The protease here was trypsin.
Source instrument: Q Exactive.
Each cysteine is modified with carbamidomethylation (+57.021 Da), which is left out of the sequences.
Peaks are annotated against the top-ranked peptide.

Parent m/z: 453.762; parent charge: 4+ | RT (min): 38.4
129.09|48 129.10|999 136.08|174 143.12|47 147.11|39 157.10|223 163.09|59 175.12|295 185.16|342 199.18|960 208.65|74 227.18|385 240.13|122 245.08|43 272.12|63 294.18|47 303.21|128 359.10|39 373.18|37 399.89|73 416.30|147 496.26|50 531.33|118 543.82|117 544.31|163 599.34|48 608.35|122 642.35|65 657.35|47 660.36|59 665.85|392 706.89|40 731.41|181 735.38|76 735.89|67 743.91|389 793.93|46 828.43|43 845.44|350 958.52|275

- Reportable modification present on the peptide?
  No, nothing to report.

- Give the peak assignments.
  129.10 [internal VG-CO], 157.10 [internal VG], 175.12 [y1], 199.18 [a2], 208.65 [y3++], 227.18 [b2], 245.08 [internal DE], 272.12 [internal GVD], 303.21 [y2], 416.30 [y3], 496.26 [y13+++], 531.33 [y4], 543.82 [y9++], 599.34 [y10-H2O++], 608.35 [y10++], 642.35 [y5-H2O], 657.35 [y11-NH3++], 660.36 [y5], 665.85 [y11++], 731.41 [y6], 735.38 [y13-NH3++], 743.91 [y13++], 828.43 [y7-NH3], 845.44 [y7], 958.52 [y8]

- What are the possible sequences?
  LLVGVDEKLNAEDIKR [confident]

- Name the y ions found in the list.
  y1, y2, y3, y4, y5, y6, y7, y8, y9, y10, y11 and y13.